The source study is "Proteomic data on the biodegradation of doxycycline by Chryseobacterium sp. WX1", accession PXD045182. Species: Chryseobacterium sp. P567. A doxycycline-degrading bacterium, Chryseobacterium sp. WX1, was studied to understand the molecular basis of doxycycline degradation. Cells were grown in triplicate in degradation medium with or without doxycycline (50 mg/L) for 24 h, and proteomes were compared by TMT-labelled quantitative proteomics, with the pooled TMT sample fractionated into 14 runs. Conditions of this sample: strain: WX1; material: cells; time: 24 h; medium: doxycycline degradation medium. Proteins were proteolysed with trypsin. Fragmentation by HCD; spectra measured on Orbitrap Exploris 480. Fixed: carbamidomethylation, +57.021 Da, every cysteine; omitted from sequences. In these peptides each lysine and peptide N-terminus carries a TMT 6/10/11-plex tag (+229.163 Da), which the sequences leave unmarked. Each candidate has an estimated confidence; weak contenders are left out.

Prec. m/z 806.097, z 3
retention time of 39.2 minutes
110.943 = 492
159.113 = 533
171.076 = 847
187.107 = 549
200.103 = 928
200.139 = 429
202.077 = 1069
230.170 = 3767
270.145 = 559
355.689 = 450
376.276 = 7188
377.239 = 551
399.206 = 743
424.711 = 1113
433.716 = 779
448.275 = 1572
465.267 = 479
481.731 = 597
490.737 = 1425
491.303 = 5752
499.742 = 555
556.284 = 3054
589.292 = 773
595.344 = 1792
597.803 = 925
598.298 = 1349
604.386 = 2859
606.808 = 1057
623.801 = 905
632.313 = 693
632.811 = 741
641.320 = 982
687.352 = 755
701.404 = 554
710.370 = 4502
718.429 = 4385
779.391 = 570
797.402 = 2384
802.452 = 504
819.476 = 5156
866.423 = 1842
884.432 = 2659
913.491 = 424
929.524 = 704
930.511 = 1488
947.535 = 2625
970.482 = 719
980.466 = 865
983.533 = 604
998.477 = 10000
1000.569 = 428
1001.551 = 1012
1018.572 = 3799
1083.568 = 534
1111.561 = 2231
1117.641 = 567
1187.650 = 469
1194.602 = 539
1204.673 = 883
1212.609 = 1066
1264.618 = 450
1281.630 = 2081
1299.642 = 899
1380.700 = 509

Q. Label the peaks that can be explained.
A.
mz,ion
159.113,internal SV-CO
187.107,internal SV
200.103,internal AQ
230.170,whole tag
376.276,y1
377.239,b1
448.275,b2
465.267,y6-H2O^2+
491.303,y2
595.344,b3
604.386,y3
701.404,y4-NH3
710.370,b4
718.429,y4
779.391,b5-H2O
797.402,b5
802.452,y5-NH3
819.476,y5
866.423,b6-H2O
884.432,b6
929.524,y6-H2O
930.511,y6-NH3
947.535,y6
970.482,a7
980.466,b7-H2O
998.477,b7
1000.569,y7-H2O
1001.551,y7-NH3
1018.572,y7
1083.568,a8
1111.561,b8
1117.641,y8
1187.650,y9-NH3
1194.602,b9-H2O
1204.673,y9
1212.609,b9
1281.630,b10-H2O
1299.642,b10
1380.700,b11-H2O

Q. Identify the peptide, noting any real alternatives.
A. FAFDSSNLTSVAQTNLDK
ID confidence: near certain